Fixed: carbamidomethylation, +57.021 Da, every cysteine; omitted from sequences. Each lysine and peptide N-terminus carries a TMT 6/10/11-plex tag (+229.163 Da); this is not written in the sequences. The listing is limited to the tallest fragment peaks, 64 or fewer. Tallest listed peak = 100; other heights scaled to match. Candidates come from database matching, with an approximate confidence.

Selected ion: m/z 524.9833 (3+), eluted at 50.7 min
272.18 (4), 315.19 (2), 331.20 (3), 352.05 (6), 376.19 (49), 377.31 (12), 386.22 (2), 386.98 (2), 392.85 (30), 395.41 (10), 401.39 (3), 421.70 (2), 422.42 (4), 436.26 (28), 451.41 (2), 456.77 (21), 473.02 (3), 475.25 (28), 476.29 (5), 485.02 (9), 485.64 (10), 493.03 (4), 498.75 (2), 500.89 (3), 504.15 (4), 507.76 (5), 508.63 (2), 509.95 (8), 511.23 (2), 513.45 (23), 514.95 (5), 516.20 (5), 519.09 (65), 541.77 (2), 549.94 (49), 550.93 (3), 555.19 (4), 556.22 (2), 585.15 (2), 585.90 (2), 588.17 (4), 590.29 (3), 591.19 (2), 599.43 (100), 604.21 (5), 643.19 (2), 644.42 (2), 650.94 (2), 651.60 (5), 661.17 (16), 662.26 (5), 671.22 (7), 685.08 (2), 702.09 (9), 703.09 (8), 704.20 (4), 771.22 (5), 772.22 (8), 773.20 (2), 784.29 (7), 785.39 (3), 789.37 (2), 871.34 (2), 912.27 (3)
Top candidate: QIEALQGEVK
Confidence in the match: near certain, 99%
PTMs: only the fixed ones; Formula: C64[13C]8H123N15[15N]2O21; Monoisotopic mass: 1571.9289 Da; Precursor mass error: -0.5 ppm; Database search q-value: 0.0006; Source protein: Early endosome antigen 1 (Eea1, Q8BL66); Neutral mass: 1571.928 Da; Order taken from the database: Q1-A4
Explained peaks:
376.19 y1
377.31 y1+i
392.85 b5^2
395.41 y5^2
456.77 b6^2
475.25 y2
476.29 y2+i
485.64 b7^2
519.09 parent-18^3
549.94 b8^2
599.43 b9^2
604.21 y3
661.17 y4
662.26 y4+i
671.22 b4
784.29 b5
785.39 b5+i
789.37 y5
912.27 b6

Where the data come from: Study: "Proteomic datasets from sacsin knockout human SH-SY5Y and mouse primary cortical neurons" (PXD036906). The sample originates from Mus musculus. Proteolytic enzyme: trypsin. Fragmentation technique: CID. MS2 resolution: low (0.5 m/z tolerance).